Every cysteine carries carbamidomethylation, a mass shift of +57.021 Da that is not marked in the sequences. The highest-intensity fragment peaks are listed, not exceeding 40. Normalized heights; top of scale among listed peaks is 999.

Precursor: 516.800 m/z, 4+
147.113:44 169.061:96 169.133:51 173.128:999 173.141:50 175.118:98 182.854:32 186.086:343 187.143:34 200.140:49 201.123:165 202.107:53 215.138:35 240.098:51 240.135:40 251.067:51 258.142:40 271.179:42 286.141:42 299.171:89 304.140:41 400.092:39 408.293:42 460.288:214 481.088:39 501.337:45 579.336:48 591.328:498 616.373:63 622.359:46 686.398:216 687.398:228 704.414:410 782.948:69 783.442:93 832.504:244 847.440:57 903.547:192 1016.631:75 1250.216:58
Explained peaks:
m/z 175.118: y1
m/z 460.288: y4
m/z 591.328: y5
m/z 704.414: y6
m/z 832.504: y7
m/z 903.547: y8
m/z 1016.631: y9
m/z 782.948: y13^2
m/z 201.123: b2
m/z 258.142: b3
m/z 271.179: y2-NH3
m/z 686.398: y6-H2O
m/z 240.135: b3-H2O
m/z 173.128: a2
m/z 186.086: internal GQ
m/z 187.143: internal TL-CO
m/z 200.140: internal AK
m/z 215.138: internal TL
m/z 299.171: internal GQL
m/z 687.398: y6-H2O isotope
Proposed peptide: TVGQLYKEQLAKLMATLR selected as M+1
Confidence: 0.90
Matched intensity: 80%; Bonds covered: 10 of 17; Protein match: Myosin-9 (MYH9, P35579); Position in protein: 645-662; Precursor neutral mass: 2063.171 Da (M+1 peak); Order not fixed by the main ion series: T1-V2, Q4-L5, Y6-Q9, A15-L17

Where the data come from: Species: Homo sapiens. Recorded for this sample: material: colon mucosa biopsy (sigmoid); clinical group: ulcerative colitis (non-inflamed tissue); method: nanoLC C18, Q Exactive Plus, positive DDA, label-free. Protein cleavage by trypsin. The data were collected using HCD fragmentation.